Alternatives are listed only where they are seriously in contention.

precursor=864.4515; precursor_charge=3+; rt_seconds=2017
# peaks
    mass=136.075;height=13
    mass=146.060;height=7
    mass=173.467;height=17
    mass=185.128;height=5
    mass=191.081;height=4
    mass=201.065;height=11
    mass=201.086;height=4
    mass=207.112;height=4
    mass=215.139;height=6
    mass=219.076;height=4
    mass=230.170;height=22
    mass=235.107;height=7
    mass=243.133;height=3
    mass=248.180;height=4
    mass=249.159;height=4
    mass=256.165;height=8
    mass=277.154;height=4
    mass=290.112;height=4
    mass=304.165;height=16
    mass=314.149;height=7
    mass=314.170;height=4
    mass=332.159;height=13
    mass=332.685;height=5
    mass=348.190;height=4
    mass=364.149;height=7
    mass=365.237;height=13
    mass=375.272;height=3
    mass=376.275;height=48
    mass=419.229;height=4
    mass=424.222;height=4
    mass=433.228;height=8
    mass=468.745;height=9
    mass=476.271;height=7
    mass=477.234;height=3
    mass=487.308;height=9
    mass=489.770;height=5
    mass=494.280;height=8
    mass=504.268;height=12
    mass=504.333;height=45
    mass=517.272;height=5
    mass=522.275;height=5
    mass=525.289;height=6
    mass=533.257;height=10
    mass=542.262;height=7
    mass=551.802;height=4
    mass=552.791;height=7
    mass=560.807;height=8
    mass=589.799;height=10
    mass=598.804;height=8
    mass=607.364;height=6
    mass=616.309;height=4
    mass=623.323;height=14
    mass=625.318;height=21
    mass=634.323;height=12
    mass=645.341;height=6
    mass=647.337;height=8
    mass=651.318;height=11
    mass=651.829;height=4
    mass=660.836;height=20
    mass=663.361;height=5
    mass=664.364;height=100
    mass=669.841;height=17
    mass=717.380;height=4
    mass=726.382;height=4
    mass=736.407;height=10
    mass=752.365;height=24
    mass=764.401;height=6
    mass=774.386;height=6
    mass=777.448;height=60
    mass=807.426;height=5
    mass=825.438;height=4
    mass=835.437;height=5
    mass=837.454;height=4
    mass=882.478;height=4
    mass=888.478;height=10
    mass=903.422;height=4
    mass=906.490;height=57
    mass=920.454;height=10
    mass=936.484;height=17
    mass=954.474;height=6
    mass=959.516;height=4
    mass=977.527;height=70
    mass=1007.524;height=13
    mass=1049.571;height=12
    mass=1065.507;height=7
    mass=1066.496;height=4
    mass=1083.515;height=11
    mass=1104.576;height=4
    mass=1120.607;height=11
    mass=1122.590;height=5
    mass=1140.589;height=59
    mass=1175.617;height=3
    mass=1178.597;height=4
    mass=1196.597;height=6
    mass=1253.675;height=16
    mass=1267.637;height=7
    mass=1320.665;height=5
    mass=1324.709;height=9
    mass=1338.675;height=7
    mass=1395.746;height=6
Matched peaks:
376.275 y1
504.333 y2
664.364 y3
332.685 y3^2
777.448 y4
906.490 y5
977.527 y6
1140.589 y7
1253.675 y8
1324.709 y9
1395.746 y10
825.438 b4
954.474 b5
1083.515 b6
1196.597 b7
1267.637 b8
1338.675 b9
487.308 y2-17
647.337 y3-17
888.478 y5-18
959.516 y6-18
807.426 b4-18
1065.507 b6-18
1178.597 b7-18
1320.665 b9-18
185.128 int LA
201.086 int AE
207.112 int YA-28
215.139 int LT
235.107 int YA
243.133 int EL
249.159 int LY-28
256.165 int LAA
277.154 int LY
314.170 int ELA
348.190 int ALY
364.149 int YAE
419.229 int AALY
477.234 int LYAE
136.075 immonium Y
230.170 intact tag
Peptide matches:
1. [+229.1629]-W[+31.9898]LTYEELAALYAELC[+57.0215]QK[+229.1629] (0.85)
2. another sequence or form (0.15)
Modified residues: a TMT 6/10/11-plex tag on the N-terminus, dioxidation on W1, carbamidomethylation on C15 and a TMT 6/10/11-plex tag on K17
Molecular formula: C113[13C]8H185N23[15N]2O35S
Share of listed intensity explained: 58%
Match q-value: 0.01
Protein: Enolase (CTHT_0067300, G0SGR6)

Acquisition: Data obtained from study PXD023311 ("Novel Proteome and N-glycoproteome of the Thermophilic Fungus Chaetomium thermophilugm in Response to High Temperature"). Species: Thermochaetoides thermophila. Mycelium ground in liquid nitrogen, phenol extraction, trypsin digestion, TMT-10plex labelling, high-pH reversed-phase fractionation; HILIC glycopeptide enrichment with PNGase F deglycosylation; nanoLC-MS/MS data-dependent acquisition on Orbitrap. Sample conditions: strain: CGMCC 3.17990; material: mycelium; medium: CCM medium; time: 3 days growth; temperature: 30, 50 and 55 °C mixed in one TMT set; fraction: 13. Protein cleavage by trypsin. MS2 spectra: HCD, acquired on Q Exactive Plus.